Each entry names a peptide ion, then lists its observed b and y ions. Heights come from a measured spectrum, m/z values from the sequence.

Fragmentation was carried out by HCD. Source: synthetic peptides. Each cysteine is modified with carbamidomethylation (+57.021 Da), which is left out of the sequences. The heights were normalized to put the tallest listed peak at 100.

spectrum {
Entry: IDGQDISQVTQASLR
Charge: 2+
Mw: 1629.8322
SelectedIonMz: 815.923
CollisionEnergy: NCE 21
175.12,9.09 = y(1)
229.12,4.54 = b(2)
288.20,9.09 = y(2)
375.24,22.73 = y(3)
414.20,18.18 = b(4)
446.27,27.27 = y(4)
529.23,36.35 = b(5)
574.33,18.18 = y(5)
642.31,31.81 = b(6)
675.38,63.62 = y(6)
701.87,27.27 = y(13)++
729.34,4.54 = b(7)
759.38,9.09 = y(14)++
774.45,31.81 = y(7)
857.40,9.09 = b(8)
902.51,22.73 = y(8)
956.47,22.73 = b(9)
989.54,100.00 = y(9)
1102.62,18.18 = y(10)
1185.57,4.54 = b(11)
1217.65,18.18 = y(11)
1256.61,9.09 = b(12)
}

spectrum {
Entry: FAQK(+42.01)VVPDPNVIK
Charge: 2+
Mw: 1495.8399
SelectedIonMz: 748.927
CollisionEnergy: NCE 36
147.11,4.00 = y(1)
219.11,9.00 = b(2)
260.20,6.00 = y(2)
347.17,13.00 = b(3)
359.27,5.00 = y(3)
473.31,3.00 = y(4)
517.28,18.01 = b(4)
570.36,100.00 = y(5)
616.35,7.00 = b(5)
685.39,3.00 = y(6)
715.41,2.00 = b(6)
782.44,41.99 = y(7)
881.51,24.00 = y(8)
980.58,12.00 = y(9)
1150.68,5.00 = y(10)
}

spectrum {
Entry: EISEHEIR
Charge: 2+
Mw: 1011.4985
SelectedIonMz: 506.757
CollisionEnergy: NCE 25
175.12,11.00 = y(1)
243.13,21.00 = b(2)
277.66,11.00 = y(4)++
288.20,29.00 = y(2)
330.17,3.00 = b(3)
342.18,3.00 = y(5)++
385.69,75.00 = y(6)++
417.25,18.01 = y(3)
442.24,21.00 = y(7)++
459.21,2.00 = b(4)
554.30,34.01 = y(4)
596.27,4.00 = b(5)
683.35,13.00 = y(5)
725.31,11.00 = b(6)
770.38,100.00 = y(6)
838.39,4.00 = b(7)
}

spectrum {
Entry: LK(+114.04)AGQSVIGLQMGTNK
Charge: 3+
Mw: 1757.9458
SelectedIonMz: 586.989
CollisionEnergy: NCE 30
147.11,8.00 = y(1)
261.16,13.00 = y(2)
339.67,5.00 = y(6)++
350.19,8.00 = b(6)++
356.23,6.00 = b(2)
362.20,6.00 = y(3)
399.73,3.00 = b(7)++
419.22,20.00 = y(4)
427.27,6.00 = b(3)
456.27,4.00 = b(8)++
481.26,10.00 = y(9)++
484.29,3.00 = b(4)
484.78,3.00 = b(9)++
550.27,40.99 = y(5)
612.35,11.00 = b(5)
678.32,27.00 = y(6)
699.38,46.00 = b(6)
791.41,17.00 = y(7)
798.45,56.01 = b(7)
848.43,100.00 = y(8)
911.53,13.00 = b(8)
961.51,68.99 = y(9)
968.55,14.00 = b(9)
1081.64,3.00 = b(10)
}

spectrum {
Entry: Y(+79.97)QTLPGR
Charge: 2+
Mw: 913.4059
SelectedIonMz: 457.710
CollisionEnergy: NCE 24
175.12,3.00 = y(1)
232.14,4.00 = y(2)
329.19,100.00 = y(3)
336.20,2.00 = y(6)++
372.10,37.01 = b(2)
442.28,22.00 = y(4)
473.14,11.00 = b(3)
543.32,68.99 = y(5)
586.23,1.00 = b(4)
671.38,1.00 = y(6)
}

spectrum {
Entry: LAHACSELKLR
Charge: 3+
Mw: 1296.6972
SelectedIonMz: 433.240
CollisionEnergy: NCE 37
175.12,84.81 = y(1)
185.13,8.86 = b(2)
265.19,17.72 = y(4)++
288.20,78.47 = y(2)
322.19,22.79 = b(3)
373.23,3.80 = y(6)++
393.22,12.66 = b(4)
416.30,100.00 = y(3)
453.25,22.79 = y(7)++
488.77,13.93 = y(8)++
529.38,64.55 = y(4)
553.26,3.80 = b(5)
557.30,17.72 = y(9)++
592.81,2.53 = y(10)++
640.29,7.59 = b(6)
658.42,20.25 = y(5)
745.46,55.71 = y(6)
905.49,41.77 = y(7)
976.52,50.63 = y(8)
}

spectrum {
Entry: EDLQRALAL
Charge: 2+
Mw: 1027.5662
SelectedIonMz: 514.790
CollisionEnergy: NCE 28
132.10,81.98 = y(1)
203.14,100.00 = y(2)
245.08,28.00 = b(2)
316.22,4.00 = y(3)
321.66,3.00 = b(5)++
357.18,21.00 = b(6)++
358.16,4.00 = b(3)
387.26,1.00 = y(4)
392.76,5.00 = y(7)++
413.72,13.00 = b(7)++
449.24,8.00 = b(8)++
543.36,33.01 = y(5)
642.32,10.00 = b(5)
671.42,42.99 = y(6)
713.36,49.00 = b(6)
784.50,37.01 = y(7)
826.44,97.02 = b(7)
897.48,62.01 = b(8)
899.53,11.00 = y(8)
}

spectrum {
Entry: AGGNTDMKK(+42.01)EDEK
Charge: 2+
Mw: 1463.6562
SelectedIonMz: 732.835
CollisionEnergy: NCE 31
129.07,16.00 = b(2)
147.11,32.01 = y(1)
186.09,7.00 = b(3)
276.16,100.00 = y(2)
300.13,10.00 = b(4)
391.18,34.01 = y(3)
401.18,7.00 = b(5)
475.24,7.00 = y(7)++
516.20,20.00 = b(6)
520.22,23.00 = y(4)
583.27,22.00 = y(9)++
640.30,22.00 = y(10)++
647.25,6.00 = b(7)
659.78,18.01 = b(12)++
668.81,41.99 = y(11)++
690.33,56.01 = y(5)
697.32,50.00 = y(12)++
775.34,6.00 = b(8)
818.43,41.99 = y(6)
945.45,18.99 = b(9)
949.47,56.01 = y(7)
1064.49,58.98 = y(8)
1074.49,22.00 = b(10)
1165.54,33.01 = y(9)
1189.52,70.02 = b(11)
1318.56,8.00 = b(12)
1336.60,5.00 = y(11)
}

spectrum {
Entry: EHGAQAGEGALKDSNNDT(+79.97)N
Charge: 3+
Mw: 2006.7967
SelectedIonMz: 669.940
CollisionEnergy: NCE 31
133.06,71.00 = y(1)
267.11,100.00 = b(2)
324.13,24.00 = b(3)
395.17,25.00 = b(4)
419.18,28.00 = b(9)++
523.23,39.99 = b(5)
594.26,50.98 = b(6)
651.28,40.99 = b(7)
733.34,40.99 = b(15)++
780.33,38.99 = b(8)
790.36,26.00 = b(16)++
837.35,49.00 = b(9)
847.87,34.01 = b(17)++
908.39,62.99 = b(10)
1021.47,28.00 = b(11)
}

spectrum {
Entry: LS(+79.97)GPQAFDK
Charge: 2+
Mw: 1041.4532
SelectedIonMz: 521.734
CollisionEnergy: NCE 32
147.11,77.98 = y(1)
262.14,42.99 = y(2)
281.09,20.00 = b(2)
353.18,83.98 = y(6)++
381.69,9.00 = y(7)++
409.21,81.98 = y(3)
480.25,100.00 = y(4)
608.30,32.01 = y(5)
705.36,62.01 = y(6)
762.38,60.99 = y(7)
929.38,24.00 = y(8)
}

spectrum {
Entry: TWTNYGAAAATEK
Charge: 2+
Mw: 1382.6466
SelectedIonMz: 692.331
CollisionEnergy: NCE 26
147.11,3.00 = y(1)
276.16,4.00 = y(2)
288.13,77.98 = b(2)
377.20,9.00 = y(3)
389.18,11.00 = b(3)
448.24,9.00 = y(4)
503.22,4.00 = b(4)
519.28,9.00 = y(5)
548.77,4.00 = y(11)++
590.31,15.00 = y(6)
641.81,6.00 = y(12)++
661.35,10.00 = y(7)
666.29,10.00 = b(5)
718.37,66.99 = y(8)
881.44,29.00 = y(9)
995.48,33.01 = y(10)
1096.53,100.00 = y(11)
}

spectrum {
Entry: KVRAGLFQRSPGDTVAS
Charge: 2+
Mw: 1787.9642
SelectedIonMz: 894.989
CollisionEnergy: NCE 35
177.09,2.00 = y(2)
228.17,2.00 = b(2)
384.27,7.00 = b(3)
455.31,1.00 = b(4)
528.82,9.00 = b(9)++
572.34,5.00 = b(10)++
625.41,2.00 = b(6)
646.30,4.00 = y(7)
649.38,3.00 = b(12)++
706.89,100.00 = b(13)++
733.34,1.00 = y(8)
757.42,3.00 = b(14)++
772.48,2.00 = b(7)
781.41,4.00 = y(15)++
806.95,5.00 = b(15)++
830.94,3.00 = y(16)++
842.47,7.00 = b(16)++
889.44,2.00 = y(9)
900.54,4.00 = b(8)
1056.64,1.00 = b(9)
1164.56,2.00 = y(11)
1334.67,2.00 = y(13)
1405.71,2.00 = y(14)
}

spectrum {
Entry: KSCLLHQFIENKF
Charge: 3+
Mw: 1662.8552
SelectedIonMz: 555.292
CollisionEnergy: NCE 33
166.09,100.00 = y(1)
216.13,3.85 = b(2)
294.18,15.39 = y(2)
370.20,13.46 = b(6)++
408.22,7.69 = y(3)
434.23,34.62 = b(7)++
507.76,23.08 = b(8)++
531.77,3.85 = y(8)++
537.27,9.61 = y(4)
564.31,11.54 = b(9)++
588.31,3.85 = y(9)++
602.33,11.54 = b(5)
628.83,7.69 = b(10)++
650.35,11.54 = y(5)
685.85,3.85 = b(11)++
739.39,19.23 = b(6)
768.39,9.61 = y(12)++
797.42,7.69 = y(6)
}

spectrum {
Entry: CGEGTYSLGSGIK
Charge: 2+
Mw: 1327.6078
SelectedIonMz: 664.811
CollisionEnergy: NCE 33
147.11,21.00 = y(1)
218.06,85.01 = b(2)
260.20,8.00 = y(2)
317.22,18.99 = y(3)
347.10,87.01 = b(3)
404.12,10.00 = b(4)
404.25,21.00 = y(4)
461.27,60.99 = y(5)
505.17,5.00 = b(5)
574.36,30.00 = y(6)
661.39,77.00 = y(7)
755.27,2.00 = b(7)
824.45,75.98 = y(8)
925.50,34.01 = y(9)
982.52,100.00 = y(10)
1111.56,37.01 = y(11)
1168.58,25.00 = y(12)
}